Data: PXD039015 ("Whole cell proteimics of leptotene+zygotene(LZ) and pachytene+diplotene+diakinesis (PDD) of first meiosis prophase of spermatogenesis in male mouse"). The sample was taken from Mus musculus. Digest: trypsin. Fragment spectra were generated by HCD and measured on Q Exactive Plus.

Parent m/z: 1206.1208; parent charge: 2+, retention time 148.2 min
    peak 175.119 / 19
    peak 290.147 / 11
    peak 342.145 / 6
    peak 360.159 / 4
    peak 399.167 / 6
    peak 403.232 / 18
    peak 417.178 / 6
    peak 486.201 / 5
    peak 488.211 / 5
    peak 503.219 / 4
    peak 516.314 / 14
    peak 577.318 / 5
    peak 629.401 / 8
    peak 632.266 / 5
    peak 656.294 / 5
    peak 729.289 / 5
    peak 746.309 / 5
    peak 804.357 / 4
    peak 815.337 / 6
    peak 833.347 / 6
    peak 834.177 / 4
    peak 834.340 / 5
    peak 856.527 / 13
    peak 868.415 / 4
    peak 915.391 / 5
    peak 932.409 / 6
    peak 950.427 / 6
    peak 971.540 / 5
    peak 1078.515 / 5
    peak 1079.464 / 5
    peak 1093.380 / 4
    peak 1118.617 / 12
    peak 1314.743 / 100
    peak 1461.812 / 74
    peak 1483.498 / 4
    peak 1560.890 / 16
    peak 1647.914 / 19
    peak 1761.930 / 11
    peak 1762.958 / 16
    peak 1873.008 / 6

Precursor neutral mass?
Subtract 1.00728 from the m/z and multiply the result by 2: 2410.227 Da.

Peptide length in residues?
It has 21 residues.

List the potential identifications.
EFTGSQNSVFPVFDNLLLLDR
ID confidence: 0.99

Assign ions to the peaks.
y1 (175.119), y2 (290.147), y3 (403.232), y4 (516.314), y5 (629.401), y7 (856.527), y8 (971.540), y9 (1118.617), y11 (1314.743), y12 (1461.812), y13 (1560.890), y14 (1647.914), y15 (1761.930), b9 (950.427), y16-NH3 (1873.008), b3-H2O (360.159), b4-H2O (417.178), b6-H2O (632.266), b7-H2O (746.309), b8-H2O (833.347), b8-NH3 (834.340), b9-H2O (932.409), b10-H2O (1079.464)

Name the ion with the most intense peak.
The identity of the m/z 1314.743 peak is y11: the last 11 residues (PVFDNLLLLDR), charge 1+.